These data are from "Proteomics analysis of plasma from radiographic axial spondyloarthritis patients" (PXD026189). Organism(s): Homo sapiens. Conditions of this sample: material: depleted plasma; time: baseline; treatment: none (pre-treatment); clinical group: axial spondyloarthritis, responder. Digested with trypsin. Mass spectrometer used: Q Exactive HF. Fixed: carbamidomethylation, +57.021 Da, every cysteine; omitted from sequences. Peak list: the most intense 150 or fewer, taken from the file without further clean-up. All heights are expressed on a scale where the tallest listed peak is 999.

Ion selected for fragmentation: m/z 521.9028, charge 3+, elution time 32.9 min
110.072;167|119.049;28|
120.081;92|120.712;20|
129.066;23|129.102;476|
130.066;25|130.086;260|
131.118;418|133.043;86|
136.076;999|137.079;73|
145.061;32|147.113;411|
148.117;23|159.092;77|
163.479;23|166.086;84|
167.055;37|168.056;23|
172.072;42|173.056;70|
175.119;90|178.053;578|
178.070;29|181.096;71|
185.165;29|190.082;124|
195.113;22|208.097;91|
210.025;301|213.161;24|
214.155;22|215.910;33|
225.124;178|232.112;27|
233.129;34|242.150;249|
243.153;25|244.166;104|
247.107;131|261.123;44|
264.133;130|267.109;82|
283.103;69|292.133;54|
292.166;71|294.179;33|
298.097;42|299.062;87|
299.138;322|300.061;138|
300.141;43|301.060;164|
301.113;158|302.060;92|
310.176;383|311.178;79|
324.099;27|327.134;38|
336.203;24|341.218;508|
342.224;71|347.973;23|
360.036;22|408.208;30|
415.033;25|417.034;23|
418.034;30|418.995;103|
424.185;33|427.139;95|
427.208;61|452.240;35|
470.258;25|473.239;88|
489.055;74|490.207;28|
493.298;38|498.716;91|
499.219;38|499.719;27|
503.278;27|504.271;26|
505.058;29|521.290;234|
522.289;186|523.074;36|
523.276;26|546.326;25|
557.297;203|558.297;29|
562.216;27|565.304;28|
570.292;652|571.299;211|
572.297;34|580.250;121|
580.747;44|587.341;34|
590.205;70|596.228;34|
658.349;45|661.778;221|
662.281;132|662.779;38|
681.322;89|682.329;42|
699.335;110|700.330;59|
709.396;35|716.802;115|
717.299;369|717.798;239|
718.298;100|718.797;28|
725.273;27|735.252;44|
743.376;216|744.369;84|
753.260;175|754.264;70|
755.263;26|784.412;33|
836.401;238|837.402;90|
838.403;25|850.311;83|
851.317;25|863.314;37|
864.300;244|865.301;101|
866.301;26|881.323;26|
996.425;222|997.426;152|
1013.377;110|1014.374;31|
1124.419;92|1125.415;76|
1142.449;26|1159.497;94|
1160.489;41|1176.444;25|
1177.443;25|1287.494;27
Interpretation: IQYYCHEPYYK (0.99)
Monoisotopic mass: 1562.6864 Da | Error: +0.1 ppm | Explained intensity: 52% | Bonds covered: 9 of 10 | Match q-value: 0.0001 | Taxon: Homo sapiens | Measured neutral mass: 1562.687 Da
Peak annotations: y1 +K = 147.113; y2 +Y = 310.176; y3 +Y = 473.239; y4 +P = 570.292; y5 +E = 699.335; y6 +H = 836.401; y7 +C = 996.425; y7++ = 498.716; y8 +Y = 1159.497; y8++ = 580.250; y9++ +Y = 661.778; b2 +IQ = 242.150; y1-H2O = 129.102; y1-NH3 = 130.086; y2-H2O = 292.166; y5-H2O = 681.322; y7-NH3++ = 490.207; y10-H2O++ = 716.802; y10-NH3++ = 717.299; b2-NH3 = 225.124; b6-H2O++ = 424.185; a2 = 214.155; int(PY-CO) = 233.129; int(PY) = 261.123; int(HE) = 267.109; int(CH) = 298.097; int(YY-CO) = 299.138; int(YC) = 324.099; int(YY) = 327.134; int(CHE) = 427.139; int(YCHE) = 590.205; immonium H = 110.072; immonium C(cam) = 133.043; immonium Y = 136.076; immonium Y iso1 = 137.079; y1 iso1 = 148.117; b2 iso1 = 243.153; int(YY-CO) iso1 = 300.141; y2 iso1 = 311.178; y7++ iso1 = 499.219; y7++ iso2 = 499.719; y4 iso1 = 571.299; y4 iso2 = 572.297; y8++ iso1 = 580.747; y9++ iso1 = 662.281; y9++ iso2 = 662.779; y5-H2O iso1 = 682.329; y10-NH3++ iso1 = 717.798; y10-NH3++ iso2 = 718.298; y10-NH3++ iso3 = 718.797; y6 iso1 = 837.402; y6 iso2 = 838.403; y7 iso1 = 997.426